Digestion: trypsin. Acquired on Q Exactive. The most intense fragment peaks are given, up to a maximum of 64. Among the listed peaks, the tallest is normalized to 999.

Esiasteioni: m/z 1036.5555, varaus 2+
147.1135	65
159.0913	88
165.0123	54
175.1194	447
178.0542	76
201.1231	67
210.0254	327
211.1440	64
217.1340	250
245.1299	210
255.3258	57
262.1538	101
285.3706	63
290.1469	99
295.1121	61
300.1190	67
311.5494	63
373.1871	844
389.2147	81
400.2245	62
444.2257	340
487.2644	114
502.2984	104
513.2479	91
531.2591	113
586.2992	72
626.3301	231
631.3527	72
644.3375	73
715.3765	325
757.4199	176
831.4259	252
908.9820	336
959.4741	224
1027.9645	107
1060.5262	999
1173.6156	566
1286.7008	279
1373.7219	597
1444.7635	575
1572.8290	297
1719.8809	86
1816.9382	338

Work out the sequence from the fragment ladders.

The precursor is at m/z 1036.5555, its charge is 2+, and its neutral mass is 2071.096 Da.

Starting from water plus a proton (19.018), the y series reads from the C-terminus:
y1 175.1194: +156.1016 = R
y2 290.1469: +115.0275 = D
y3 389.2147: +99.0678 = V
y4 502.2984: +113.0837 = L/I
y5 631.3527: +129.0543 = E
y7 831.4259: +200.0732 = tentatively A + E, order unknown
y8 959.4741: +128.0482 = Q
y9 1060.5262: +101.0521 = T
y10 1173.6156: +113.0894 = L/I
y11 1286.7008: +113.0852 = L/I
y12 1373.7219: +87.0211 = S
y13 1444.7635: +71.0416 = A
y14 1572.8290: +128.0655 = Q
y15 1719.8809: +147.0519 = F
y16 1816.9382: +97.0573 = P
Last y ion to whole peptide (MH+): 255.17 = tentatively R + V, order unknown

That gives [255.17]PFQASLLTQ[200.0732]ELVDR; these steps do not settle the rest. Read L as L or I.

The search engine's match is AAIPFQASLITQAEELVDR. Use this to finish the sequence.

255.17: AAI, 255.158 by calculation
200.0732: AE, 200.080 by calculation
Calculated mass 2071.095 Da; observed 2071.096 Da.

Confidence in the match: confident, 99%
Explained peaks: 175.1194 = y1, 201.1231 = int SL, 211.1440 = int IP, 217.1340 = int PF-CO, 245.1299 = int PF, 290.1469 = y2, 373.1871 = int PFQ, 389.2147 = y3, 444.2257 = int PFQA, 502.2984 = y4, 531.2591 = int PFQAS, 631.3527 = y5, 644.3375 = int PFQASL, 831.4259 = y7, 908.9820 = y16++, 959.4741 = y8, 1060.5262 = y9, 1173.6156 = y10, 1286.7008 = y11, 1373.7219 = y12, 1444.7635 = y13, 1572.8290 = y14, 1719.8809 = y15, 1816.9382 = y16